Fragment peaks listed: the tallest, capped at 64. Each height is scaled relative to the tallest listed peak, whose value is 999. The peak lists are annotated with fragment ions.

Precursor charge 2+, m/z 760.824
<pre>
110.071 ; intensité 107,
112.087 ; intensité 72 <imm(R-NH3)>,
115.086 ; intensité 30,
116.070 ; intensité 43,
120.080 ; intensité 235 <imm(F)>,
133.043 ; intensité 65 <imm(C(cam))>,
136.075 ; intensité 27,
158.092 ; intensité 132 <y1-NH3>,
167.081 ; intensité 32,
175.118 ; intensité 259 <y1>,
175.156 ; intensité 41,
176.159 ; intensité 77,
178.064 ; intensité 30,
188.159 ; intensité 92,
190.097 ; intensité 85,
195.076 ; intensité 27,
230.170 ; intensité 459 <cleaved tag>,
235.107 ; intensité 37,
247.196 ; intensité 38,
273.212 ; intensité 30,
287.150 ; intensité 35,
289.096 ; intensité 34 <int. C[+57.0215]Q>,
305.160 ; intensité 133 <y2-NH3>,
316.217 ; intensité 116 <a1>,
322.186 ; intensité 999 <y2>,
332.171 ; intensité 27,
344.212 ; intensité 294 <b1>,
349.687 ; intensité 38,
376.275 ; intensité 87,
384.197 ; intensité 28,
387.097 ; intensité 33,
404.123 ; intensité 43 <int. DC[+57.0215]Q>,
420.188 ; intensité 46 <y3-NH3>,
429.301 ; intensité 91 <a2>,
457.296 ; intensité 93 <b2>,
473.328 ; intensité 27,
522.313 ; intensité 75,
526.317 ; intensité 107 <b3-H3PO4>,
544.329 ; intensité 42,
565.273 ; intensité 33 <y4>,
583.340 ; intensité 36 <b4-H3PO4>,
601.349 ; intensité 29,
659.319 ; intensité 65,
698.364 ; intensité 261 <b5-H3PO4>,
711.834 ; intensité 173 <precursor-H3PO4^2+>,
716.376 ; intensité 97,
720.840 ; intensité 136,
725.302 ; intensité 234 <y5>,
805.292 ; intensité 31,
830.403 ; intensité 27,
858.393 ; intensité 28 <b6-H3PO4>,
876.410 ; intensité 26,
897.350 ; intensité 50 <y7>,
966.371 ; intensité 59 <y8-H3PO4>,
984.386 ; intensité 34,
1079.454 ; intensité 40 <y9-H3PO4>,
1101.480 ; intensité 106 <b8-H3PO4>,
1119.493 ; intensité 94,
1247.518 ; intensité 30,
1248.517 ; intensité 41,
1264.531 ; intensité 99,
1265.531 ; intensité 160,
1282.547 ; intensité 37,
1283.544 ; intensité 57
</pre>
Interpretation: [+229.1629]-NLS[+79.9663]GDC[+57.0215]QDFR
Posterior probability: 99%
Modifications: a TMT 6/10/11-plex tag on the N-terminus, phosphorylation on S3 and carbamidomethylation on C6 | Formula: C56[13C]4H95N17[15N]O24PS | Bonds covered: 7 of 9 | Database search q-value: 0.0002 | Source protein: Microtubule-actin cross-linking factor 1, isoforms 6/7 (MACF1, O94854) | Species: Homo sapiens | Neutral mass: 1519.633 Da | Residues whose order the peaks leave open: G4-D5, Q7-D8

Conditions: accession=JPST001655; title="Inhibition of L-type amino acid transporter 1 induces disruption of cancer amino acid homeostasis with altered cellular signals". Species sampled: Homo sapiens. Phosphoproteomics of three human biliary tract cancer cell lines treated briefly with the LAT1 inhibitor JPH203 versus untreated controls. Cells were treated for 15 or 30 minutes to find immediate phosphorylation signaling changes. Sample conditions: material: biliary tract cancer cells; strain: KKU-100; time: 30 min; extract: Fe(III)-IMAC phosphopeptide enrichment. Proteins were subjected to digestion with trypsin. Instrument | Q Exactive.